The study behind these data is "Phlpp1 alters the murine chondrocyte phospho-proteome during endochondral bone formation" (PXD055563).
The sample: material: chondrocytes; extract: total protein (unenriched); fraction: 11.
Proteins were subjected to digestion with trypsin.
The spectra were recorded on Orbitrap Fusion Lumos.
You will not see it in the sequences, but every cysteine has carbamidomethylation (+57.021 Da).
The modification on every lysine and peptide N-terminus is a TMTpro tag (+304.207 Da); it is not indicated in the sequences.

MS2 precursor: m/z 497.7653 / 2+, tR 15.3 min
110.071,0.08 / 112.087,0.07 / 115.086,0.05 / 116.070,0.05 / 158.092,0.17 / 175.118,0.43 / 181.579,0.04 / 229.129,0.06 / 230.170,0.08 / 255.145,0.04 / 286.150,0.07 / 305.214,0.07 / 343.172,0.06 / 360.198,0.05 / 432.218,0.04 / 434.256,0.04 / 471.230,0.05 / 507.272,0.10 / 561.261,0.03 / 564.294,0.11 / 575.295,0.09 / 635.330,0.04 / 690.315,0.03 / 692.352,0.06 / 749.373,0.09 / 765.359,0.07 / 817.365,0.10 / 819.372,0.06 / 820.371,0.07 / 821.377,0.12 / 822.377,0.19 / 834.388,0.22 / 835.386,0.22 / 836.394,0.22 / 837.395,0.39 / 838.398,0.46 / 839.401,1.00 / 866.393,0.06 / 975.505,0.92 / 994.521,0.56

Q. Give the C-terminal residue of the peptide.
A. Arginine, symbol R.

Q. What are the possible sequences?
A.
* SDGAGGAR 99%

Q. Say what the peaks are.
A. [(112.087, "Imm-R-NH3"), (158.092, "y1-NH3"), (175.118, "y1"), (229.129, "y2-NH3"), (286.150, "y3-NH3"), (305.214, "tag ion"), (343.172, "y4-NH3"), (360.198, "y4"), (471.230, "y6-NH3"), (507.272, "b2"), (564.294, "b3"), (635.330, "b4"), (692.352, "b5"), (749.373, "b6"), (994.521, "parent")]

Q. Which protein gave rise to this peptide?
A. La-related protein 1 (Larp1, Q6ZQ58), residues 302 to 309.

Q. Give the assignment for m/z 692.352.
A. That's b5 at m/z 692.352, in other words the first 5 residues (SDGAG), charge 1+.